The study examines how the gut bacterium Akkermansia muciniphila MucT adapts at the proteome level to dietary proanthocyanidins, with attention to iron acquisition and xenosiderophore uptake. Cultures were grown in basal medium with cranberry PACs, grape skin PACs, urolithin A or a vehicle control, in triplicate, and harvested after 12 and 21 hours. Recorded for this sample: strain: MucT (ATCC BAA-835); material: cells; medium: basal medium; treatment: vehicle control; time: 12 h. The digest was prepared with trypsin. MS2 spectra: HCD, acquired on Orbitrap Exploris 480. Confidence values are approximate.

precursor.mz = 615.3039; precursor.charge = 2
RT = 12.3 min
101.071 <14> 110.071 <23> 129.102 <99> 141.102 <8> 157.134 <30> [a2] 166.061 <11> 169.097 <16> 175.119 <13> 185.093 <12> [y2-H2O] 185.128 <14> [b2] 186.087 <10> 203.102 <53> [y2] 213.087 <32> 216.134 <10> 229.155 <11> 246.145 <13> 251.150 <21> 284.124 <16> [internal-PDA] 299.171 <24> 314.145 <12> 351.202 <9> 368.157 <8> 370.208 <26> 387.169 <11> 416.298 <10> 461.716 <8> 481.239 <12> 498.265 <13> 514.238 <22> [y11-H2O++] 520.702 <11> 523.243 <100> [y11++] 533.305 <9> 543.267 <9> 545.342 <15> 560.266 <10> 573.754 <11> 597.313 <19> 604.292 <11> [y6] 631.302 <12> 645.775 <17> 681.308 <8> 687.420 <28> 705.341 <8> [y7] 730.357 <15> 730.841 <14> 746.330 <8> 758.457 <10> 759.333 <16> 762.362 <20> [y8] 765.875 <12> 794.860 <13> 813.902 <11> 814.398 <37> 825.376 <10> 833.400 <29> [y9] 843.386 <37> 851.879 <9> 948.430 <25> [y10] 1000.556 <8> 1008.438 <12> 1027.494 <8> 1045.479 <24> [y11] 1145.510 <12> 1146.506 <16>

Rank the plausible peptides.
- ALPDAGTGKDTPS - firm

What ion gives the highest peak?
The annotation at m/z 523.243 is y11++, which stands for the last 11 residues (PDAGTGKDTPS), charge 2+.

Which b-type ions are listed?
b2.

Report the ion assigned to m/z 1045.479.
The peak at m/z 1045.479 comes from y11, that is, the last 11 residues (PDAGTGKDTPS), charge 1+.